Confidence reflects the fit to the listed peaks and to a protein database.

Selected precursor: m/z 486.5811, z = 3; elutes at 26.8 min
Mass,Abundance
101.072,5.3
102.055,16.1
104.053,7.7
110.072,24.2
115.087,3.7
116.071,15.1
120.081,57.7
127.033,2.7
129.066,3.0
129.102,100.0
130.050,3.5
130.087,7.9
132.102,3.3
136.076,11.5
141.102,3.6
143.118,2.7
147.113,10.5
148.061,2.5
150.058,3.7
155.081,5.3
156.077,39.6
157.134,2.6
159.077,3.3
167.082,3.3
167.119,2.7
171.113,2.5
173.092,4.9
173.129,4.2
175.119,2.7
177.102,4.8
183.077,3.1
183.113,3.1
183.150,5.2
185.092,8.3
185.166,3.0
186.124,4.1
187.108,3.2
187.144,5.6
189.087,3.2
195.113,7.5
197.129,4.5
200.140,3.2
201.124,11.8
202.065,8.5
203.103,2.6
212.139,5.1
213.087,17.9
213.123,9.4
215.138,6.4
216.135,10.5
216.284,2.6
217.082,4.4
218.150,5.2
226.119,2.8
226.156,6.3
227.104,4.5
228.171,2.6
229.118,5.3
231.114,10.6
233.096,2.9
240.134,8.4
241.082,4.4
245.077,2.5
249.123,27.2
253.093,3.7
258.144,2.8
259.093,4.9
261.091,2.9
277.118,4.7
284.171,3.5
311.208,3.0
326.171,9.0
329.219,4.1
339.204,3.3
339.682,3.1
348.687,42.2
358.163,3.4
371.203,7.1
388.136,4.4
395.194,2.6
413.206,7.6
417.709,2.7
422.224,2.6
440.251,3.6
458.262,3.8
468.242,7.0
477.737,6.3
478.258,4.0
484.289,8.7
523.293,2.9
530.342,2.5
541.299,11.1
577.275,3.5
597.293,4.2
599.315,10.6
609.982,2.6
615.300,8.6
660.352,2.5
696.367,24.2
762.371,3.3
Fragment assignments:
156.08,y1 +H
284.17,y2 +K
371.20,y3 +S
484.29,y4 +L
599.32,y5 +D
696.37,y6 +P
348.69,y6++
422.22,y7++ +F
228.17,b2 +KV
615.30,b5 +EEE
762.37,b6 +F
177.10,y3-H2O++
339.68,y6-H2O++
477.74,y8-H2O++
339.20,b3-H2O
468.24,b4-H2O
597.29,b5-H2O
329.22,a3
326.17,internal-PDL
358.16,internal-VEE
388.14,internal-EEE
413.21,internal-PDLS
541.30,internal-PDLSK
102.06,immonium E
110.07,immonium H
120.08,immonium F
First choice: KVEEEFPDLSKH, secure, 99%
Calculated monoisotopic mass: 1456.7198 Da | Matched intensity: 40% | Bonds covered: 8 of 11 | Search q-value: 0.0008 | Source protein: creatine kinase (C7ASM1) | Location: 15-26 | Precursor neutral mass: 1456.721 Da | Order not shown by the fragments: K1-V2

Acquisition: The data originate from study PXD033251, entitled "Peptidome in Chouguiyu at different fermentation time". Sampled organism(s): Siniperca chuatsi. The sample: material: fermented fish (Chouguiyu); treatment: spontaneous fermentation; time: 8 days fermentation; extract: peptide extract (0.01 M HCl, ethanol deproteinised). Measurement was carried out with no protease digestion. Fragment spectra were generated by HCD and measured on Q Exactive HF.